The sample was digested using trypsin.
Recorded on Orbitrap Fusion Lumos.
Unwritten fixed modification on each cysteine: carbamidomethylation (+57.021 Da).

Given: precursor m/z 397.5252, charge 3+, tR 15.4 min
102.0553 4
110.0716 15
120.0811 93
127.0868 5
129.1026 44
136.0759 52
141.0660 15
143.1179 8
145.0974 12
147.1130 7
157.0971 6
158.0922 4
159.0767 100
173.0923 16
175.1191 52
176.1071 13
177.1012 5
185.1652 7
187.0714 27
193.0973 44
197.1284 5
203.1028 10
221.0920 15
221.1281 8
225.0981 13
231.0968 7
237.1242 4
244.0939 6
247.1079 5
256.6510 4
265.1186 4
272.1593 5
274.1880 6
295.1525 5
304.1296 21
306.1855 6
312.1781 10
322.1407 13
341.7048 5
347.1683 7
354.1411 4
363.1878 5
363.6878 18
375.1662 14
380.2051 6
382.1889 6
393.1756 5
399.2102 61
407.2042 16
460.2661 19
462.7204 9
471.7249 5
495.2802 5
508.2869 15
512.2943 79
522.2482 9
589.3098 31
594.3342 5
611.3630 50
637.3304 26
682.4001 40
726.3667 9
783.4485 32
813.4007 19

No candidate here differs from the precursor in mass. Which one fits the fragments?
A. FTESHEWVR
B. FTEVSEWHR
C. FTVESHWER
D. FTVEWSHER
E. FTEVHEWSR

It's A: FTESHEWVR.

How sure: 99%
Interpreted peaks:
imm E: 102.06
imm H: 110.07
imm F: 120.08
y1-NH3: 158.09
y1: 175.12
a2: 221.13
y2: 274.19
int(ESH): 354.14
y5 2+: 363.69
y6 2+: 407.20
y3: 460.27
y7-H2O 2+: 462.72
y7 2+: 471.72
y8 2+: 522.25
y4: 589.31
y5: 726.37
y6: 813.40
Apparently also in the isolation window: DAGYTAVISHR, 3+, precursor 397.20. Ions: b2 187.07, b3 244.09, y2 312.18, y3 399.21, y4 512.29, y5 611.36, y6 682.40, y7 783.45